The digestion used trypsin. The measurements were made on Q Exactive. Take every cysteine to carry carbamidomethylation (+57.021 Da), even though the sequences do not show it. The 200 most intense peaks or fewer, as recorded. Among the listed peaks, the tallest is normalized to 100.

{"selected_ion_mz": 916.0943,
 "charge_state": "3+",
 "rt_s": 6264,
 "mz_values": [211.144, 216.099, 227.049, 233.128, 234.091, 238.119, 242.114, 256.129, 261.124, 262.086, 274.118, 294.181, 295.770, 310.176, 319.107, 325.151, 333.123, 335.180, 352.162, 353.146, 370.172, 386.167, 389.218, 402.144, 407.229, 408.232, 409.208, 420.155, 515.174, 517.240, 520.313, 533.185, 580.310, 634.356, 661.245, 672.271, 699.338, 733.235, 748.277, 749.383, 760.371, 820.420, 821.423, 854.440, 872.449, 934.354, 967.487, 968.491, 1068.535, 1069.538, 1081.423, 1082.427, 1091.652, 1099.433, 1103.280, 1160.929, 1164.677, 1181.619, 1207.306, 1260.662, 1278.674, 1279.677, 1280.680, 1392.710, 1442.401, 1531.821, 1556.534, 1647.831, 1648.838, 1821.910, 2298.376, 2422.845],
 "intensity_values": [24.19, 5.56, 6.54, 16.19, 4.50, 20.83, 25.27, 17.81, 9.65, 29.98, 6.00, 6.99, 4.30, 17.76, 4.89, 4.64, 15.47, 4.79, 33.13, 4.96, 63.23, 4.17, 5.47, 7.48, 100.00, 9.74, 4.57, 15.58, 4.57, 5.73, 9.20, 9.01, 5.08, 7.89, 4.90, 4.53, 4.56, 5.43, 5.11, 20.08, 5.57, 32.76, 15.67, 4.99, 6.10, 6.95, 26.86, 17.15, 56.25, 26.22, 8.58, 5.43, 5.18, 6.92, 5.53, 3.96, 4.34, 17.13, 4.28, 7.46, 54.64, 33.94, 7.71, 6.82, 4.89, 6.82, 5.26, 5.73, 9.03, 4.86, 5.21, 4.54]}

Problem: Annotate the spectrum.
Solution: 211.144 is internal-PL | 216.099 is internal-QS | 233.128 is internal-PY-CO | 234.091 is a2 | 238.119 is internal-PGT-H2O | 256.129 is internal-PGT | 261.124 is internal-PY | 262.086 is b2 | 274.118 is internal-SW | 310.176 is y2 | 319.107 is internal-CAS | 333.123 is b3 | 370.172 is internal-PGTN | 389.218 is y3-H2O | 402.144 is b4-H2O | 407.229 is y3 | 408.232 is y3 13C | 420.155 is b4 | 520.313 is y4 | 533.185 is b5-H2O | 580.310 is internal-PGTNPL | 634.356 is y5 | 661.245 is b6-H2O | 748.277 is b7-H2O | 749.383 is y6 | 820.420 is y7 | 821.423 is y7 13C | 934.354 is b8-H2O | 967.487 is y8 | 968.491 is y8 13C | 1068.535 is y9 | 1069.538 is y9 13C | 1081.423 is b9-H2O | 1082.427 is b9-H2O 13C | 1099.433 is b9 | 1181.619 is y10 | 1260.662 is y11-H2O | 1278.674 is y11 | 1279.677 is y11 13C | 1280.680 is y11 13C2 | 1392.710 is y12 | 1647.831 is y15 | 1648.838 is y15 13C

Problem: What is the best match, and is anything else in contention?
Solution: TCASMQSWFPGTNPLTFADNLPYK
Certainty: 0.99